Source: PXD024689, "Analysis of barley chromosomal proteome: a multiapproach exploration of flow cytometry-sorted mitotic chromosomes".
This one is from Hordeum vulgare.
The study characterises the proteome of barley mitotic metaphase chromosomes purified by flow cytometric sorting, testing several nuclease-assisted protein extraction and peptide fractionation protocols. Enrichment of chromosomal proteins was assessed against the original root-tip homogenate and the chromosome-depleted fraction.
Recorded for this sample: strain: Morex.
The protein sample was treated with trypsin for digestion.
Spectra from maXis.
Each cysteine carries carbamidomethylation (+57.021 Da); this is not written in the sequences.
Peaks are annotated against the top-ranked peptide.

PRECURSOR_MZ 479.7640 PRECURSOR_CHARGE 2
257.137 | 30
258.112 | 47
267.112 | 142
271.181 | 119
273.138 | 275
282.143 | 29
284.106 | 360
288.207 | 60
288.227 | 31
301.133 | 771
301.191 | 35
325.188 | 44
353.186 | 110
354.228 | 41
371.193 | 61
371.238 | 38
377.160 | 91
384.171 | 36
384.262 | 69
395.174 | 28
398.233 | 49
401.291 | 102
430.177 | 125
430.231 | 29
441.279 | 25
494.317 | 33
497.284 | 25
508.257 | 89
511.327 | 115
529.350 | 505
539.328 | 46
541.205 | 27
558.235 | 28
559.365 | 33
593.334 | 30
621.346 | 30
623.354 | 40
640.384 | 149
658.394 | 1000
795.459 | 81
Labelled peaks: 288.21 (y2 +LR) | 401.29 (y3 +L) | 529.35 (y4 +Q) | 658.39 (y5 +E) | 795.46 (y6 +H) | 398.23 (y6 2+) | 301.13 (b2 +YH) | 430.18 (b3 +E) | 558.24 (b4 +Q) | 271.18 (y2-NH3) | 384.26 (y3-NH3) | 640.38 (y5-H2O) | 541.21 (b4-NH3) | 273.14 (a2) | 258.11 (internal EQ) | 267.11 (internal HE) | 353.19 (internal EQL-H2O) | 371.19 (internal EQL) | 377.16 (internal HEQ-H2O) | 395.17 (internal HEQ) | 508.26 (internal HEQL)
Proposed sequence: YHEQLLR (confidence 0.99)
Mods: none
Theoretical neutral mass: 957.5032 Da
Mass error: +10.7 ppm
Intensity explained: 79%
Observed mass: 957.513 Da